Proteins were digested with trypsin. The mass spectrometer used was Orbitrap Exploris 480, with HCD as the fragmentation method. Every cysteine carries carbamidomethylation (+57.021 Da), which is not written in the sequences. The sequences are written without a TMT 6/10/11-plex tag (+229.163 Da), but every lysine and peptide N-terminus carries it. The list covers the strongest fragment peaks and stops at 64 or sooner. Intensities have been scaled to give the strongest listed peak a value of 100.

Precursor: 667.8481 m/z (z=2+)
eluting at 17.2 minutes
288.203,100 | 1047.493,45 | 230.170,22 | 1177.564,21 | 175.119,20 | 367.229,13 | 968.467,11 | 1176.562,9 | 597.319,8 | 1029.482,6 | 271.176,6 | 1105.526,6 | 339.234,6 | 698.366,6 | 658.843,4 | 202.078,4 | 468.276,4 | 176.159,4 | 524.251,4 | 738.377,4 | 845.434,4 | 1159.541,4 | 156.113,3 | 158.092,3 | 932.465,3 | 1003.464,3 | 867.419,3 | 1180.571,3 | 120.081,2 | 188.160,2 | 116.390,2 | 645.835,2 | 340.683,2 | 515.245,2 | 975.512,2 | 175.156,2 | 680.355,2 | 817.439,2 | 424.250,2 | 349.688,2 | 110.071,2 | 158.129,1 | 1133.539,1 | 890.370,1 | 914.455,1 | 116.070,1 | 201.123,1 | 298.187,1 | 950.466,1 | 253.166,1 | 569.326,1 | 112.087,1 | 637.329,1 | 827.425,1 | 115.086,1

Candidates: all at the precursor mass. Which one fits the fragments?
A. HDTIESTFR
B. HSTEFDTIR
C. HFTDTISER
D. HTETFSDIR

D = HTETFSDIR. Number of matched b and y ions: 3 for A, 6 for B, 3 for C and 15 for D.

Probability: 0.99
Marked peaks: 110.071: imm. H; 112.087: imm. R-17; 120.081: imm. F; 158.092: y1-17; 175.119: y1; 230.170: tag ion; 271.176: y2-17; 288.203: y2; 339.234: a1; 340.683: b4-18^2; 349.688: b4^2; 367.229: b1; 468.276: b2; 515.245: b7-18^2; 524.251: b7^2; 569.326: a3; 597.319: b3; 637.329: y5; 658.843: precursor-18^2; 680.355: b4-18; 698.366: b4; 738.377: y6; 817.439: a5; 827.425: b5-18; 845.434: b5; 867.419: y7; 914.455: b6-18; 932.465: b6; 968.467: y8; 1029.482: b7-18; 1047.493: b7